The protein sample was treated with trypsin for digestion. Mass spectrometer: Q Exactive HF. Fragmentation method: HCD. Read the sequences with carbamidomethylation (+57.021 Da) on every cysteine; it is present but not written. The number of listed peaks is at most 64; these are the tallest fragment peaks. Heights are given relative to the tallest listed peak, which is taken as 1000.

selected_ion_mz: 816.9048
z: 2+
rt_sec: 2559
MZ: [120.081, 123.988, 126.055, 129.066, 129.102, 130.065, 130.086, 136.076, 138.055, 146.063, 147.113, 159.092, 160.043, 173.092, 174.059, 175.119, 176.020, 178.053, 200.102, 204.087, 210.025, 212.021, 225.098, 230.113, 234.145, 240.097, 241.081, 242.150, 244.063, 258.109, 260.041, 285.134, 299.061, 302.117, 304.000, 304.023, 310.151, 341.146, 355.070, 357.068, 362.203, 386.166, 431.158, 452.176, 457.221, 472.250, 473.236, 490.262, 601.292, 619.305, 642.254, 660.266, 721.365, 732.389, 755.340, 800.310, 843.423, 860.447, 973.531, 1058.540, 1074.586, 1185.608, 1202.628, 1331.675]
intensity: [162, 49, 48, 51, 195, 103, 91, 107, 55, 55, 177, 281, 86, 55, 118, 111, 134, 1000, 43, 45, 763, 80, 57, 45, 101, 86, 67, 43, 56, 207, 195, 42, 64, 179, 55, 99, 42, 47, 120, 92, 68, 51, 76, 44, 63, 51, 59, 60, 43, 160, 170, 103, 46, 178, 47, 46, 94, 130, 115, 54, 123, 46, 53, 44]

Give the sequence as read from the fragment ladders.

The 2+ precursor ion, m/z 816.9048, has neutral mass 1631.795 Da.

Reading the y ions from the C-terminus, with water plus a proton (19.018) as the start:
y1 147.113: +128.095 = K
y2 234.145: +87.032 = S
y3 362.203: +128.058 = Q
y4 490.262: +128.059 = Q
y5 619.305: +129.043 = E
y6 732.389: +113.084 = L/I
y7 860.447: +128.058 = Q
y8 973.531: +113.084 = L/I
y9 1074.586: +101.055 = T
y10 1202.628: +128.042 = Q
y11 1331.675: +129.047 = E
The last y ion falls 301.13 short of MH+, which corresponds to an unassigned stretch

With a proton (1.007) as the starting point, the b ladder from the N-terminus reads:
b1 174.059: +173.052 = M with the terminal +42.01
b2 302.117: +128.058 = Q
b3 431.158: +129.041 = E
b5 660.266: +229.108 = a gap that could be Q + T

The matching sequence is (ac)-MQEQTLQLEQQSK, which has a calculated mass of 1631.782 Da. The steps do not tell L from I, so the letters chosen there are not shown by the ladders.

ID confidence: 0.90
Peak annotations: 129.102 is y1-H2O; 302.117 is b2; 732.389 is y6; 147.113 is y1; 642.254 is b5-H2O; 619.305 is y5; 860.447 is y7; 1074.586 is y9; 174.059 is b1; 973.531 is y8; 660.266 is b5; 234.145 is y2; 843.423 is y7-NH3; 130.086 is y1-NH3; 431.158 is b3; 362.203 is y3; 490.262 is y4; 473.236 is y4-NH3; 146.063 is a1; 1202.628 is y10; 472.250 is y4-H2O; 386.166 is QEQ internal; 755.340 is b6-H2O; 721.365 is y12-H2O++; 1185.608 is y10-NH3; 1331.675 is y11; 601.292 is y5-H2O